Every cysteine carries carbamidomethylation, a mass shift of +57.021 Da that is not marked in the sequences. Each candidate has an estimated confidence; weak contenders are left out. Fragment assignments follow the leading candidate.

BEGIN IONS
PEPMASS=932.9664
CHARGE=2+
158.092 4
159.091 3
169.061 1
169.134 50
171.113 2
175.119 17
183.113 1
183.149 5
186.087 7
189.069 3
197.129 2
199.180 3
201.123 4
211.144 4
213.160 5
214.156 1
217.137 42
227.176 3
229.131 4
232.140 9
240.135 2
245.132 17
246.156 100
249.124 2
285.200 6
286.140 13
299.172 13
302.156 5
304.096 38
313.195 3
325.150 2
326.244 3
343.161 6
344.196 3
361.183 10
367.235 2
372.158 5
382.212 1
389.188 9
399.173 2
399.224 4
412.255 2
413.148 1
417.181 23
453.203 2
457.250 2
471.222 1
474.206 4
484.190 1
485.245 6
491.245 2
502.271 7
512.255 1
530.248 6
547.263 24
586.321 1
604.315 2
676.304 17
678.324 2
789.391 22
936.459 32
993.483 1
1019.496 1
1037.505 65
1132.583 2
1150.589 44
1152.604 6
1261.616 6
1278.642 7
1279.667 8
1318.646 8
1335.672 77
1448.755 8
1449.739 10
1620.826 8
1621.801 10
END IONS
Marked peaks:
mz,ion
175.119,y1 +R
246.156,y2 +A
361.183,y3 +D
547.263,y4 +W
676.304,y5 +E
789.391,y6 +L
936.459,y7 +F
1037.505,y8 +T
1150.589,y9 +L
1278.642,y10 +Q
1335.672,y11 +G
1448.755,y12 +L
245.132,b2 +LM
302.156,b3 +G
417.181,b4 +D
158.092,y1-NH3
229.131,y2-NH3
1019.496,y8-H2O
1132.583,y9-H2O
1261.616,y10-NH3
399.173,b4-H2O
512.255,b5-H2O
217.137,a2
389.188,a4
171.113,int(LG)
186.087,int(GQ)
189.069,int(MG)
249.124,int(TF)
286.140,int(GDL)
299.172,int(LGQ)
304.096,int(MGD)
343.161,int(GDLG)
412.255,int(LGQL)
159.091,immonium W
Call: LMGDLGQLTFLEWDAR
Estimated probability: 0.99
Alternative assignments: none close
Modified residues: none | Elemental formula: C84H129N21O25S | Theoretical neutral mass: 1863.9189 Da | Error: -0.4 ppm | Matched intensity: 75% | Bonds covered: 14 of 15 | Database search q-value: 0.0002 | Species: Mus musculus

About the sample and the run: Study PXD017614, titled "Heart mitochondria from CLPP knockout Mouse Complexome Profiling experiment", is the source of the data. Organism(s): Mus musculus. Digestion of the proteins employed trypsin. The mass spectrometer was Q Exactive. The peak lists were processed by MaxQuant, which moves fragments of known charge to their 1+ m/z.